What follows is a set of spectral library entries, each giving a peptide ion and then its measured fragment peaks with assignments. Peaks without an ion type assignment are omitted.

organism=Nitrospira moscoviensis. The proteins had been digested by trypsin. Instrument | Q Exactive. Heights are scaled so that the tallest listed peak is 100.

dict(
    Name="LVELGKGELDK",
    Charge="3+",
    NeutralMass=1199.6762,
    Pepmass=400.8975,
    m_z=np.array([84.045, 84.081, 86.097, 88.039, 102.055, 129.102, 130.086, 147.112, 185.164, 213.159, 262.138, 373.704, 375.219, 430.245, 485.760, 486.265, 561.286, 746.401, 859.484]),
    height=np.array([2, 18, 100, 2, 5, 24, 10, 13, 24, 5, 5, 4, 3, 3, 4, 4, 9, 8, 3]),
    assignment=["immonium E-H2O", "immonium K-NH3", "immonium L/I", "immonium D", "immonium E", "y1-H2O", "y1-NH3", "y1", "a2", "b2", "y2", "y7^2+", "y3", "y8^2+", "y9-H2O^2+", "y9-H2O^2+ 13C", "y5", "y7", "y8"]
)
Certainty: 0.99

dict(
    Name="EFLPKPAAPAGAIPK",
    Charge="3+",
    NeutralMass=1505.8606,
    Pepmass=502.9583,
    m_z=np.array([120.080, 129.102, 130.086, 147.112, 226.153, 240.133, 244.164, 249.123, 277.118, 297.155, 327.203, 339.201, 368.230, 410.239, 465.282, 468.281, 485.303, 556.344, 653.404, 892.519]),
    height=np.array([100, 68, 14, 43, 25, 39, 61, 18, 7, 21, 18, 27, 7, 14, 10, 10, 10, 7, 9, 8]),
    assignment=["immonium F", "y1-H2O", "y1-NH3", "y1", "y2-H2O", "int(PAA)", "y2", "a2", "b2", "int(APAG)", "y7^2+", "int(GAIP)", "int(KPAA)", "int(PAGAI)", "int(PKPAA)", "y5-NH3", "y5", "y6", "y7", "y10"]
)
Certainty: 0.99

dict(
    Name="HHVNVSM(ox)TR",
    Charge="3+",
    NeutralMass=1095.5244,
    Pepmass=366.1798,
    m_z=np.array([87.055, 104.053, 110.071, 112.087, 138.066, 158.092, 175.118, 244.620, 247.129, 275.124, 276.165, 356.181, 359.202, 374.191, 423.198, 446.233, 471.228, 510.231, 545.301]),
    height=np.array([15, 33, 100, 9, 8, 10, 49, 31, 6, 48, 14, 20, 18, 12, 9, 47, 12, 22, 9]),
    assignment=["immonium N", "immonium M", "immonium H", "immonium R-NH3", "b2^2+", "y1-NH3", "y1", "b4^2+", "a2", "b2", "y2", "b3-H2O", "y3-CH4SO", "b3", "y3", "y4-CH4SO", "y8-H2O^2+", "y4", "y5-CH4SO"]
)
Certainty: 0.99